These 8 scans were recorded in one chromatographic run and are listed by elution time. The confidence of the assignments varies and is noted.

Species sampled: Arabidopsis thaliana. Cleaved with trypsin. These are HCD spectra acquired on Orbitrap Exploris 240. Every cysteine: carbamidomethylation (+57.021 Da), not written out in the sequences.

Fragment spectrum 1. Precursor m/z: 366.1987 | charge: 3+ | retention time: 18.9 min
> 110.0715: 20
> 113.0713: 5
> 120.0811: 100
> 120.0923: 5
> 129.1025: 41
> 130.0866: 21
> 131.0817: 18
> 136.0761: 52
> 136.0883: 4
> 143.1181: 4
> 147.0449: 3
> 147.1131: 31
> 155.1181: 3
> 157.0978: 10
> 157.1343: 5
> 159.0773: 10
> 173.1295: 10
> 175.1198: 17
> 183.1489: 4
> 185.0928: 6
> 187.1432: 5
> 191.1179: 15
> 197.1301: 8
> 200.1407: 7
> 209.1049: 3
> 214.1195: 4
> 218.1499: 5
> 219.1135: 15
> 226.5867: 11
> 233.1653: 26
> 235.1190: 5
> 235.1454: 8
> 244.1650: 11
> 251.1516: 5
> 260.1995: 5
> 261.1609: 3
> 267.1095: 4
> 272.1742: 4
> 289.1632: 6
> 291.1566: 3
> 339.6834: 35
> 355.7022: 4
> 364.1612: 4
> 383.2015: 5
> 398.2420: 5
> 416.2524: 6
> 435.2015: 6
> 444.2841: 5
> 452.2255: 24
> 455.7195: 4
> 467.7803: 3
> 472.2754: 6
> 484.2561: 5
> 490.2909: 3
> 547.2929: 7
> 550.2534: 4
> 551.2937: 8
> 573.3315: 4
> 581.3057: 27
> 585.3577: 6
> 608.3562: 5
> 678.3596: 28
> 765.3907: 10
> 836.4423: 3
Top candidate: LFASPPHEAK, 99%
Fragment ions: 120.0811 -> immonium F, 129.1025 -> y1-H2O, 339.6834 -> y6++, 147.1131 -> y1, 678.3596 -> y6, 581.3057 -> y5, 233.1653 -> a2, 130.0866 -> y1-NH3, 110.0715 -> immonium H, 131.0817 -> AS-CO internal, 191.1179 -> FA-CO internal, 219.1135 -> FA internal, 765.3907 -> y7, 157.0978 -> SP-CO internal, 159.0773 -> AS internal, 200.1407 -> y2-H2O, 435.2015 -> PHEA internal, 185.0928 -> SP internal, 383.2015 -> y7++, 218.1499 -> y2, 235.1190 -> PH internal, 484.2561 -> y4, 267.1095 -> HE internal, 364.1612 -> PHE internal, 291.1566 -> y5++, 261.1609 -> b2

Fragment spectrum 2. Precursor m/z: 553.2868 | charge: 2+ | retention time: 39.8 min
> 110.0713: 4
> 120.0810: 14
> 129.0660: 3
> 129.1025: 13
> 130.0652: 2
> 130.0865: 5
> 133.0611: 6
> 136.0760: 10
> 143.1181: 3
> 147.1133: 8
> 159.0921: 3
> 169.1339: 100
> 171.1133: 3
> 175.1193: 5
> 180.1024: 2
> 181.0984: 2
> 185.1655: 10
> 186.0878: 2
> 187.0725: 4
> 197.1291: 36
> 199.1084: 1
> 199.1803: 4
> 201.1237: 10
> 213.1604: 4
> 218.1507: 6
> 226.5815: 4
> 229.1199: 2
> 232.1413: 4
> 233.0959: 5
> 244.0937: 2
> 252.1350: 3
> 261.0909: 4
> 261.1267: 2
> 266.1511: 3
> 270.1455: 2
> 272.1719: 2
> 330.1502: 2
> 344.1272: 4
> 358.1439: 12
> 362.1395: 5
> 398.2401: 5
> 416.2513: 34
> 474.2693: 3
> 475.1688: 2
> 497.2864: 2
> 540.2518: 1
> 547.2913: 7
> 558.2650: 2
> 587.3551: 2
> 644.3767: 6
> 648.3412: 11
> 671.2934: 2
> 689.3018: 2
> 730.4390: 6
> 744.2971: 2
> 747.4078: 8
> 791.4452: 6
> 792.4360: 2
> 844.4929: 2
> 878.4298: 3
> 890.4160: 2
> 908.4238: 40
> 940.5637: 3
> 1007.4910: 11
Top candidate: AGGEFGILEGR, 90%
Fragment ions: 120.0810 -> immonium F, 791.4452 -> y7, 644.3767 -> y6, 175.1193 -> y1, 232.1413 -> y2, 474.2693 -> y4, 129.0660 -> b2, 186.0878 -> b3, 587.3551 -> y5

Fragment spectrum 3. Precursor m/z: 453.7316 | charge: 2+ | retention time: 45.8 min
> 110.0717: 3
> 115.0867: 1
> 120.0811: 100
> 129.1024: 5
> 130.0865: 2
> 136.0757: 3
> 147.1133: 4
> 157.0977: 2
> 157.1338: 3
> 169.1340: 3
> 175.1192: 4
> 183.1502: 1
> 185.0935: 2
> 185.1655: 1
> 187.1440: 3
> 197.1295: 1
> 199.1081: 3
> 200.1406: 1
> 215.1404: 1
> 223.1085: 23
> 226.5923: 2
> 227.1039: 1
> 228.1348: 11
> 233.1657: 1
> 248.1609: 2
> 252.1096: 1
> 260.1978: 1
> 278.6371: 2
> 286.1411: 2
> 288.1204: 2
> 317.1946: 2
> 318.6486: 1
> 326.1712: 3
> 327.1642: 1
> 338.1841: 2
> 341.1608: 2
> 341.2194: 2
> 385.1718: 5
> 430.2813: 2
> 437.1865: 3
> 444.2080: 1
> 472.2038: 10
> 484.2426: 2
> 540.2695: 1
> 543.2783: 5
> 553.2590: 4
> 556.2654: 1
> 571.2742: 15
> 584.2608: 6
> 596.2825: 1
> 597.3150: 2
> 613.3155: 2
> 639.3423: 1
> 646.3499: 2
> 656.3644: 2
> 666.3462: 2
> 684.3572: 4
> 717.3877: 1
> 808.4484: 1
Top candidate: SPTGEVIFG, 95%
Fragment ions: 120.0811 -> immonium F, 223.1085 -> y2, 571.2742 -> b6, 472.2038 -> b5, 543.2783 -> a6, 385.1718 -> PTGE internal, 684.3572 -> b7, 553.2590 -> b6-H2O, 199.1081 -> PT internal, 288.1204 -> TGE internal, 286.1411 -> b3, 185.0935 -> b2, 484.2426 -> PTGEV internal, 656.3644 -> a7, 157.0977 -> a2, 666.3462 -> b7-H2O, 444.2080 -> a5

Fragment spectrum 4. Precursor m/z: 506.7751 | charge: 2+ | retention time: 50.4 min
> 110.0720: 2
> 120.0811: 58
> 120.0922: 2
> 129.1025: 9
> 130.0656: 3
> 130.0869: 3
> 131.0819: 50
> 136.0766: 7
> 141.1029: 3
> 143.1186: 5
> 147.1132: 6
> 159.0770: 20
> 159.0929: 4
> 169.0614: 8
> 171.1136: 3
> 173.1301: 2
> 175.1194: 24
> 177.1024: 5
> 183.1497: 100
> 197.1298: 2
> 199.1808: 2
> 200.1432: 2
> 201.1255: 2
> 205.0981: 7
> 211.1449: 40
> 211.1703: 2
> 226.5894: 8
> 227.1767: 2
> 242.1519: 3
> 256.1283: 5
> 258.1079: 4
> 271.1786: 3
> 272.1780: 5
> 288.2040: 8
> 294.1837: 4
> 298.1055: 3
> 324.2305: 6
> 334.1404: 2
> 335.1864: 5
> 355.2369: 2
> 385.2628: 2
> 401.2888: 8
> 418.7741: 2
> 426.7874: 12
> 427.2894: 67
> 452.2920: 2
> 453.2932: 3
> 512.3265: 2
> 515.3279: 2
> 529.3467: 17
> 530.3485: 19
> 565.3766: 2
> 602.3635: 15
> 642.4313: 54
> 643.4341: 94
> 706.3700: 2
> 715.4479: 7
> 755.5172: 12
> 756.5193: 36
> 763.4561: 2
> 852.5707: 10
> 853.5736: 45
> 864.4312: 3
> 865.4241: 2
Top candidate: AD[Dehydrated]EISNIIR, 40%
Fragment ions: 175.1194 -> y1, 602.3635 -> y5, 401.2888 -> y3, 169.0614 -> b2, 288.2040 -> y2, 715.4479 -> y6, 298.1055 -> b3, 271.1786 -> y2-NH3, 515.3279 -> y4

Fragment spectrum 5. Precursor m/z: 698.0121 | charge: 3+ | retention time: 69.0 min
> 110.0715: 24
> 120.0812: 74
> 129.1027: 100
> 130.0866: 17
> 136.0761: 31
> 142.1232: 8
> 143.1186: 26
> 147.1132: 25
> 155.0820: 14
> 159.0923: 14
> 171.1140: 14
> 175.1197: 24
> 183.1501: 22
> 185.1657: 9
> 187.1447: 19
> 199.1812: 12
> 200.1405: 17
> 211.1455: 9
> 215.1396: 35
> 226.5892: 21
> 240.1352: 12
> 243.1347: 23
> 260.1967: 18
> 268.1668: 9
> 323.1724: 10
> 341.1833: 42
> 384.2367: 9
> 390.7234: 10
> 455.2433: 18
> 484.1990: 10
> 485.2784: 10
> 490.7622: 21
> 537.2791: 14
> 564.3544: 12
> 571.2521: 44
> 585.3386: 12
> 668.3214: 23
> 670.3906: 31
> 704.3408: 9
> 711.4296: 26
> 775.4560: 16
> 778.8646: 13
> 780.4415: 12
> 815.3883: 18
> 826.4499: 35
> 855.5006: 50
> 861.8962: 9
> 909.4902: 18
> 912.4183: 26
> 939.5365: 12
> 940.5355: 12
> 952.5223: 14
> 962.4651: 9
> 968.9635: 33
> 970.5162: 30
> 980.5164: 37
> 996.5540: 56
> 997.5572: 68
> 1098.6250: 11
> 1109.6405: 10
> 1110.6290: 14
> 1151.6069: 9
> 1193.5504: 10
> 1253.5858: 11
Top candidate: LEYKPGPLDDFFMQSFR at M+2, 90%
Fragment ions: 120.0812 -> immonium F, 215.1396 -> a2, 136.0761 -> immonium Y, 175.1197 -> y1, 668.3214 -> y5, 243.1347 -> b2, 815.3883 -> y6, 537.2791 -> y4, 778.8646 -> y13++, 962.4651 -> y7

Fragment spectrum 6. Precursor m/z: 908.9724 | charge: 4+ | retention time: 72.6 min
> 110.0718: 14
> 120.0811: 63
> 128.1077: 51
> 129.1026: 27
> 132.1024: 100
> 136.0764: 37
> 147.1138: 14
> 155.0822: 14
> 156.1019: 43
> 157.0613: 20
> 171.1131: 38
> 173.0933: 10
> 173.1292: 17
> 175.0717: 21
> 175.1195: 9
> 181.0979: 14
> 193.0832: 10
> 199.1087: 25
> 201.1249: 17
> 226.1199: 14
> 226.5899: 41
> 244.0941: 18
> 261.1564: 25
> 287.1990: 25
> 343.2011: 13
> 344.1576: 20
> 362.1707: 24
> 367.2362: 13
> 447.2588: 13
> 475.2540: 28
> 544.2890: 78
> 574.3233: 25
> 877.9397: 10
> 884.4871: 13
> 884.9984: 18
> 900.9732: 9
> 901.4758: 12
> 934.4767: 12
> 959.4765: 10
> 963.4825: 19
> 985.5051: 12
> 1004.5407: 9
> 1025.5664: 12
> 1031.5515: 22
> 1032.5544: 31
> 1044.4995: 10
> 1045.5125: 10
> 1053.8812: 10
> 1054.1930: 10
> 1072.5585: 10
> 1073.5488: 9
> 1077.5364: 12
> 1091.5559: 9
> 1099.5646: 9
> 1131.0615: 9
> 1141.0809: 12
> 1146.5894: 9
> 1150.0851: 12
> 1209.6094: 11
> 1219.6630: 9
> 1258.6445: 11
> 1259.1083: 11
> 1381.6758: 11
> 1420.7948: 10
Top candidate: PTYLVVENDKTLATYGINAVCTHLGCVVPWNK, 90%
Fragment ions: 544.2890 -> y4, 171.1131 -> a2, 136.0764 -> immonium Y, 1032.5544 -> b19++, 475.2540 -> b4, 129.1026 -> y1-H2O, 199.1087 -> b2, 574.3233 -> b5, 261.1564 -> y2, 362.1707 -> b3, 344.1576 -> b3-H2O, 181.0979 -> b2-H2O, 110.0718 -> immonium H, 147.1138 -> y1, 447.2588 -> a4, 934.4767 -> y16++, 1209.6094 -> y10, 1044.4995 -> y18++, 877.9397 -> y15++, 1072.5585 -> y9, 959.4765 -> y8, 1073.5488 -> b20-NH3++

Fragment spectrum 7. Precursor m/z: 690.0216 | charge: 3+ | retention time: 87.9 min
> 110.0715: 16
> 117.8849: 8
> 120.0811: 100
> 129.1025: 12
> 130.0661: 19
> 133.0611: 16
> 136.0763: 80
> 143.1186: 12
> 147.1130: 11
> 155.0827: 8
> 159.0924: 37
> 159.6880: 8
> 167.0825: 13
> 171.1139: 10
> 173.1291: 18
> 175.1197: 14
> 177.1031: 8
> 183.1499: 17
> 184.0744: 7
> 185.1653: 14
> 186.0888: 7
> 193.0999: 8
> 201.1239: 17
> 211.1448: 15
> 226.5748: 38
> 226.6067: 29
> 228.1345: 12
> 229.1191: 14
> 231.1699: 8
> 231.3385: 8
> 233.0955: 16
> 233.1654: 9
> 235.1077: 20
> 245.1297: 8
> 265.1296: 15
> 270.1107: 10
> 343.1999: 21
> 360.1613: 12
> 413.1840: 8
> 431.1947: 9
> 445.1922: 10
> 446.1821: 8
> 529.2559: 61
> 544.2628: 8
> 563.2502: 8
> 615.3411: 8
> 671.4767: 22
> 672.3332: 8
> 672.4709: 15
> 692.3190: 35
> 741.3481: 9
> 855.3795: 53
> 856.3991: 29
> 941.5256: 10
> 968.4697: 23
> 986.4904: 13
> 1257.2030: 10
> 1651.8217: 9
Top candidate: EMVAVLDLDILYYPCPR at M+1, 98%
Fragment ions: 136.0763 -> immonium Y, 529.2559 -> y4, 855.3795 -> y6, 692.3190 -> y5, 968.4697 -> y7, 233.0955 -> a2, 265.1296 -> y4++, 175.1197 -> y1, 986.4904 -> b9, 360.1613 -> b3, 431.1947 -> b4, 413.1840 -> b4-H2O

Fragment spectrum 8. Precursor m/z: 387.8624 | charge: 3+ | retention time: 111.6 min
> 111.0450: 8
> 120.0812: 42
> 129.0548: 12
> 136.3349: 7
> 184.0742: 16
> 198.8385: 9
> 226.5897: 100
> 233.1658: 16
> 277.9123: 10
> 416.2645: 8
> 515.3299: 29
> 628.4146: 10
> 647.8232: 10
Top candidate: CQEDILLNR at M+1, 65%
Fragment ions: 515.3299 -> y4, 628.4146 -> y5